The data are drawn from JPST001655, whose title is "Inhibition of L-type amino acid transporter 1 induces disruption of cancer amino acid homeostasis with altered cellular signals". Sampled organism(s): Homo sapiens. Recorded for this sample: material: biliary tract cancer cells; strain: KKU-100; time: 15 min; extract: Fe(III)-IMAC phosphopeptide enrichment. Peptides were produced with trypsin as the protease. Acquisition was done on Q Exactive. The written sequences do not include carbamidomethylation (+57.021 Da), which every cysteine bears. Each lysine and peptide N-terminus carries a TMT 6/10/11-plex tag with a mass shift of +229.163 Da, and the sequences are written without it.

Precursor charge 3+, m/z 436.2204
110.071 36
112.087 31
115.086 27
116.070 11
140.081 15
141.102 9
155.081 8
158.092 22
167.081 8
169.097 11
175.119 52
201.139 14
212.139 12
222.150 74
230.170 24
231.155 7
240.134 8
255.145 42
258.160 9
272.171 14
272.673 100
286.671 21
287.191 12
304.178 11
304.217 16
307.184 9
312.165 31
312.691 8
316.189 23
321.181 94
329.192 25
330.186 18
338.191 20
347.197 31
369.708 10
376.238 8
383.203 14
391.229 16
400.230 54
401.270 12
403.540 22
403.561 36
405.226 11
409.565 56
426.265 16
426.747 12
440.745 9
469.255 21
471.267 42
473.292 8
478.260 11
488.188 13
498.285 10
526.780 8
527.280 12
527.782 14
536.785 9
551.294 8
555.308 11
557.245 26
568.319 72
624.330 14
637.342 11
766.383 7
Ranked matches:
1. GRES[Phospho]PAAGPR: 99%
Modified residues: phosphorylation on S4
Elemental formula: C48[13C]4H89N17[15N]O19P
Monoisotopic mass: 1305.6394 Da
Precursor error: +0.0 ppm
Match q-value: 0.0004
Taxon: Homo sapiens
Assignments:
112.09 Imm-R-17
141.10 internal-PA-28
155.08 internal-GP
158.09 y1-17
169.10 internal-PA
175.12 y1
222.15 b2(2+)
230.17 intact tag
240.13 internal-PAA
255.15 y2-17
272.17 y2
286.67 b3(2+)
287.19 b1
312.17 y3-17
321.18 b4-98(2+)
329.19 y3
369.71 b5-98(2+)
383.20 y4-17
400.23 y4
403.56 prec-98(3+)
405.23 b6-98(2+)
426.27 b2-17
440.75 b7-98(2+)
469.26 b8-98(2+)
471.27 y5
551.29 y6-17
555.31 b3-17
568.32 y6
637.34 y7-98
766.38 y8-98